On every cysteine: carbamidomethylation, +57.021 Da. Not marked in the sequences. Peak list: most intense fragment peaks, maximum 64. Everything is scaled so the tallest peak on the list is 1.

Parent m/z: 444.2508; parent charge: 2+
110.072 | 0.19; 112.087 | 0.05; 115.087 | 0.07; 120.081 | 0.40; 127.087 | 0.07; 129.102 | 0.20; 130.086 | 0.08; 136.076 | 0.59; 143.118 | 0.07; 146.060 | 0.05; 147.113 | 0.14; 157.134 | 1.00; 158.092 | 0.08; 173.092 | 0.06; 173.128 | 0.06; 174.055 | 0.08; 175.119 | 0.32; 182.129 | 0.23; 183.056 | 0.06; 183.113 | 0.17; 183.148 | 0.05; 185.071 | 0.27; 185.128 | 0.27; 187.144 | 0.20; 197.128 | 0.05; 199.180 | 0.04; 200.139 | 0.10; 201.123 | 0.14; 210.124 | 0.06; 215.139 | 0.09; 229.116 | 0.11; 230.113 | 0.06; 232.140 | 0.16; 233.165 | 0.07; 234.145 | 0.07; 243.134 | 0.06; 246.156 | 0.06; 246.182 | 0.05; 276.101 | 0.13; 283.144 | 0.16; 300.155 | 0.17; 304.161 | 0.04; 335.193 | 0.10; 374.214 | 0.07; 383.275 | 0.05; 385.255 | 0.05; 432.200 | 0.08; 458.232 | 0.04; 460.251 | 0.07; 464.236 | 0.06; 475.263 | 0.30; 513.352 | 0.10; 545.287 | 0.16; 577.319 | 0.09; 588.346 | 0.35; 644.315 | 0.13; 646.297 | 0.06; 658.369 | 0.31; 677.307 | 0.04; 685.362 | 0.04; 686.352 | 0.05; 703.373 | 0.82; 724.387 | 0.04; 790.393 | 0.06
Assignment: ALDLTQAR 0.99
Modifications: none | Monoisotopic mass: 886.4872 Da | Mass error: -0.2 ppm | Intensity explained: 38% | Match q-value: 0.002 | Neutral mass: 886.487 Da | Order not fixed by the main ion series: A1-L2
Labelled peaks: [(112.09, "imm R-NH3"), (157.13, "a2"), (158.09, "y1-NH3"), (175.12, "y1"), (185.13, "b2"), (246.16, "y2"), (300.16, "b3"), (374.21, "y3"), (458.23, "y4-NH3"), (475.26, "y4"), (588.35, "y5"), (685.36, "y6-H2O"), (686.35, "y6-NH3"), (703.37, "y6")]

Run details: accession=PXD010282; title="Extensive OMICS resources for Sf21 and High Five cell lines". Species in the dataset: Spodoptera frugiperda and Trichoplusia ni. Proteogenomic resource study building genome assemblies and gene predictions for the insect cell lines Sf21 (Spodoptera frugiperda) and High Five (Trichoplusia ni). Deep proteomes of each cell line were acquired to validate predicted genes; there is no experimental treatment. Cleaved with trypsin. Multiply charged fragments may be listed at their singly charged m/z, since the data were charge-deconvoluted.